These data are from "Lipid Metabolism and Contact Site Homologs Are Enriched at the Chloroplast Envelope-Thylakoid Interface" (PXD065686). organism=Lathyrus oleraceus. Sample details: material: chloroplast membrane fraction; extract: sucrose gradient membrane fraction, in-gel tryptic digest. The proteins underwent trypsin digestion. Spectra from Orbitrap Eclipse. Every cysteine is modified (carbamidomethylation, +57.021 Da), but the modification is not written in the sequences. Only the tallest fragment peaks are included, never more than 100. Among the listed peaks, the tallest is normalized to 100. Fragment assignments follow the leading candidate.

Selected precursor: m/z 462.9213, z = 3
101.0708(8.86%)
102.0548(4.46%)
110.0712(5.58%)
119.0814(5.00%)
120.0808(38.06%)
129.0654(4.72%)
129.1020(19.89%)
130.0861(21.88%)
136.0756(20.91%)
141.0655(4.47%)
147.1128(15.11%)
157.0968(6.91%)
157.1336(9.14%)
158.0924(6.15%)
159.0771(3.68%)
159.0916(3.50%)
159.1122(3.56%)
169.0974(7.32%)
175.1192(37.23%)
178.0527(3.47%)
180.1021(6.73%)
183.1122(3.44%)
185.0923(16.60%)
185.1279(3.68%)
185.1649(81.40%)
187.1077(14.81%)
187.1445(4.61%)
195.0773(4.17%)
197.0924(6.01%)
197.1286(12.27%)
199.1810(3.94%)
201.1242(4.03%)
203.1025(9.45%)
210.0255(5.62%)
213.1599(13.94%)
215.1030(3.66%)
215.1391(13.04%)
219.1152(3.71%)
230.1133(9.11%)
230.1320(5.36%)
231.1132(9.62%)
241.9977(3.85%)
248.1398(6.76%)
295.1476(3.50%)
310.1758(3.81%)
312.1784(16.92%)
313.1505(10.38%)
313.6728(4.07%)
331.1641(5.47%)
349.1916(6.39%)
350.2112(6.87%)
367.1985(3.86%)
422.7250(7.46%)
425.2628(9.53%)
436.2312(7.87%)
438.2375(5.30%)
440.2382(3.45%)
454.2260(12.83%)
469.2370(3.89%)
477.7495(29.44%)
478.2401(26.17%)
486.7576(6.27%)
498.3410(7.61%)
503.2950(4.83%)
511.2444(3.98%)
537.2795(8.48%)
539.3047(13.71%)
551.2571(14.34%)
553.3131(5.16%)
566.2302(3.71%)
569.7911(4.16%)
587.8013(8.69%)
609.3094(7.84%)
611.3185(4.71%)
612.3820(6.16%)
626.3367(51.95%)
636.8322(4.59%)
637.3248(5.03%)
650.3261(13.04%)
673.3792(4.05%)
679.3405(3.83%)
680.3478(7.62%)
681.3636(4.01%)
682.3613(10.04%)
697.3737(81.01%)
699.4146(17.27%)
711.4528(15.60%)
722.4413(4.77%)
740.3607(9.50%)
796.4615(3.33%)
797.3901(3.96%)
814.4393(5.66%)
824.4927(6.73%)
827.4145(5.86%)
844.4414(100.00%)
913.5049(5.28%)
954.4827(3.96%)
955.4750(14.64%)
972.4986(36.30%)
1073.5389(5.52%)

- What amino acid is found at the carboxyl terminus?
  That is arginine (R).

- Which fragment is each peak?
  175.1192 -> y1+; 312.1784 -> y2+; 425.2628 -> y3+; 539.3047 -> y4+; 626.3367 -> y5+; 313.6728 -> y5++; 697.3737 -> y6+; 349.1916 -> y6++; 844.4414 -> y7+; 422.7250 -> y7++; 972.4986 -> y8+; 486.7576 -> y8++; 537.2795 -> y9++; 587.8013 -> y10++; 213.1599 -> b2+; 158.0924 -> y1-NH3+; 609.3094 -> y5-NH3+; 680.3478 -> y6-NH3+; 827.4145 -> y7-NH3+; 954.4827 -> y8-H2O+; 955.4750 -> y8-NH3+; 477.7495 -> y8-H2O++; 478.2401 -> y8-NH3++; 185.1649 -> a2+; 141.0655 -> internal AS-H2O; 159.0771 -> internal AS; 185.0923 -> internal TT-H2O; 187.1445 -> internal IT-CO; 197.1286 -> internal IT-H2O; 203.1025 -> internal TT; 215.1391 -> internal IT; 219.1152 -> internal FA; 230.1133 -> internal TQ; 313.1505 -> internal TTQ-H2O; 331.1641 -> internal TTQ; 101.0708 -> immonium Q; 110.0712 -> immonium H; 120.0808 -> immonium F

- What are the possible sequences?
  VITTQFASNLHR
Reliability: 0.99

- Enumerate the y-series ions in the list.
  y1, y2, y3, y4, y5, y6, y7, y8, y9 and y10.

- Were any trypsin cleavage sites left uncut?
  Zero missed sites.

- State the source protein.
  Myb-like domain-containing protein (KIW84_054049, A0A9D5AGZ2, Pisum sativum), residues 299 to 310.

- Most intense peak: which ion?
  The peak at m/z 844.4414 is assigned to y7+, which represents the last 7 residues (FASNLHR), charge 1+.